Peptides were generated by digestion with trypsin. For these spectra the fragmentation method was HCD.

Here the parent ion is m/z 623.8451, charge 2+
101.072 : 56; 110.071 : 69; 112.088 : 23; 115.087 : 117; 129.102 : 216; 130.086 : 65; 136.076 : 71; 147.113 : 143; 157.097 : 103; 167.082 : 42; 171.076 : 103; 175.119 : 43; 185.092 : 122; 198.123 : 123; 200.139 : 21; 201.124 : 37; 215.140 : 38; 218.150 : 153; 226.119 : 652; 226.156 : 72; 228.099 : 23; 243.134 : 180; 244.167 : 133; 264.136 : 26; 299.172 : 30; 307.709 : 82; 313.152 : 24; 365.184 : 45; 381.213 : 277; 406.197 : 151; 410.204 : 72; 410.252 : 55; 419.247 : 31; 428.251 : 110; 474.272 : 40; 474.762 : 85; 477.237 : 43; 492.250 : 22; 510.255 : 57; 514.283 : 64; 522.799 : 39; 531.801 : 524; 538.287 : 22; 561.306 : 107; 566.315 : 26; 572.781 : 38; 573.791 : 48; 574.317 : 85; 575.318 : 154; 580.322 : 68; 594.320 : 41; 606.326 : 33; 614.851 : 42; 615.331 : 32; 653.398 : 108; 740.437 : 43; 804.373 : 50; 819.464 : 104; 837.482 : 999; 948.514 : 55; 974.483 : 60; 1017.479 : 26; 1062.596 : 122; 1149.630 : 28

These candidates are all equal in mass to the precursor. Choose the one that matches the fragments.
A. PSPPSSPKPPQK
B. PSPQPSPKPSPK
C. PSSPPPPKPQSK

It is B, PSPQPSPKPSPK. Totals of matched b and y ions: 6 for A, 13 for B and 6 for C.

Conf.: 0.99
Identified fragments:
imm Q	101.072
y1-H2O	129.102
y1-NH3	130.086
y1	147.113
a2	157.097
b2-H2O	167.082
b2	185.092
internal-PQ-CO	198.123
internal-PQ	226.119
y2-H2O	226.156
y2	244.167
b3-H2O	264.136
internal-SPQ	313.152
b4	410.204
y8^2	419.247
y4	428.251
y9-H2O^2	474.272
y9-NH3^2	474.762
y10-H2O^2	522.799
y10^2	531.801
y11-H2O^2	566.315
y11^2	575.318
precursor-NH3^2	615.331
y6	653.398
y7	740.437
y8	837.482
y9-NH3	948.514
y10	1062.596
y11	1149.630